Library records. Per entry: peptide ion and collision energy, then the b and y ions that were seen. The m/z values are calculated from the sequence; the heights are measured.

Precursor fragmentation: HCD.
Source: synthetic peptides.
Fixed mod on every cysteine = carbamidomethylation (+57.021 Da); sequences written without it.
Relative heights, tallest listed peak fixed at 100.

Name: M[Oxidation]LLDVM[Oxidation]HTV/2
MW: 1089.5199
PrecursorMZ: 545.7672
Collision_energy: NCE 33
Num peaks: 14
110.071 35 imm H
118.086 12 y1
219.134 20 y2
261.127 100 b2
356.193 85 y3
374.211 64 b3
489.238 15 b4
503.228 35 y4
588.306 5 b5
602.297 33 y5
717.324 77 y6
735.342 7 b6
830.408 93 y7
943.492 13 y8

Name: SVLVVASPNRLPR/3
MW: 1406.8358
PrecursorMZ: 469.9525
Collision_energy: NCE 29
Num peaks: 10
175.119 1 y1
187.108 20 b2
300.192 11 b3
376.730 1 y6++
399.260 2 b4
420.246 5 y7++
455.764 18 y8++
505.299 74 y9++
554.833 58 y10++
611.375 100 y11++

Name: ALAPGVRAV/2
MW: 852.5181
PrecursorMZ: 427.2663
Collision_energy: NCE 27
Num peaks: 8
185.128 51 b2
256.166 10 b3
299.687 100 y6++
335.206 13 y7++
444.293 2 y4
501.314 13 y5
598.367 49 y6
669.404 16 y7

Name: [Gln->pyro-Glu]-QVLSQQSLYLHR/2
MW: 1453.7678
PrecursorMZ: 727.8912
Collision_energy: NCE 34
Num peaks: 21
175.119 63 y1
211.108 4 b2
312.178 67 y2
324.192 54 b3
394.724 1 y6++
411.224 28 b4
425.262 59 y3
458.754 2 y7++
522.783 2 y8++
539.282 9 b5
566.299 14 y9++
588.325 71 y4
622.841 5 y10++
667.341 11 b6
701.409 35 y5
754.373 8 b7
788.441 100 y6
916.500 77 y7
1044.558 27 y8
1131.591 31 y9
1244.675 1 y10

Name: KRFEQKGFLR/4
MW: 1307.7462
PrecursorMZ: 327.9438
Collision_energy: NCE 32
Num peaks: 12
175.119 68 y1
218.139 3 y3++
281.161 6 b4++
288.203 79 y2
310.698 2 y5++
394.224 3 y9+++
435.271 39 y3
492.293 100 y4
512.782 1 y8++
620.388 12 y5
689.373 7 b5
748.446 3 y6